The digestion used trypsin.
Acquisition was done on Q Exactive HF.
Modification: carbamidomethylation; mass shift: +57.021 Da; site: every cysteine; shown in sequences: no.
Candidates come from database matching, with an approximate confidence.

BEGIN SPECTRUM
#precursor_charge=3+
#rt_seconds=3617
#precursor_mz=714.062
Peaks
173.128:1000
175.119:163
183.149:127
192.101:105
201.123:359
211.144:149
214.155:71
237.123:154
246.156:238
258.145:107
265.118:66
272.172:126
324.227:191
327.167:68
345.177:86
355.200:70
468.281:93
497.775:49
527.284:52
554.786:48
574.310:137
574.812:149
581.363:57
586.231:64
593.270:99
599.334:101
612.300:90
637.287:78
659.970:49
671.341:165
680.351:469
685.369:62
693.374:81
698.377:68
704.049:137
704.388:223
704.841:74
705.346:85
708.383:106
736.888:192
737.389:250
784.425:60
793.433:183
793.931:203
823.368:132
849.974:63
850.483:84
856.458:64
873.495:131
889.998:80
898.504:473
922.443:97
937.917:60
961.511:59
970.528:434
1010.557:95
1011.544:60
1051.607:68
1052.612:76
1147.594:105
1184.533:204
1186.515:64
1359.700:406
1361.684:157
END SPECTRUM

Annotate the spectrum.
| m/z | ion |
|---|---|
| 175.119 | y(1) +R |
| 272.172 | y(2) +P |
| 873.495 | y(7) |
| 1010.557 | y(8) +H |
| 574.310 | y(9) 2+ +H |
| 1359.700 | y(11) +PD |
| 680.351 | y(11) 2+ |
| 736.888 | y(12) 2+ +L |
| 793.433 | y(13) 2+ +L |
| 849.974 | y(14) 2+ +L |
| 898.504 | y(15) 2+ +P |
| 970.528 | y(17) 2+ +GS |
| 201.123 | b(2) +TV |
| 258.145 | b(3) +G |
| 345.177 | b(4) +S |
| 671.341 | y(11)-H2O 2+ |
| 784.425 | y(13)-H2O 2+ |
| 889.998 | y(15)-NH3 2+ |
| 1011.544 | y(18)-NH3 2+ |
| 327.167 | b(4)-H2O |
| 173.128 | a(2) |
| 708.383 | precursor-NH3 3+ |
| 183.149 | int(PL-CO) |
| 211.144 | int(PL) |
| 324.227 | int(PLL) |
| 355.200 | int(GSPL) |
| 574.812 | y(9) 2+ M+1 |
| 737.389 | y(12) 2+ M+1 |
| 793.931 | y(13) 2+ M+1 |
| 850.483 | y(14) 2+ M+1 |

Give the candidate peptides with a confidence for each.
TVGSPLLLPDHHTCVIKPR
Assignment confidence: 0.99
Next best: none close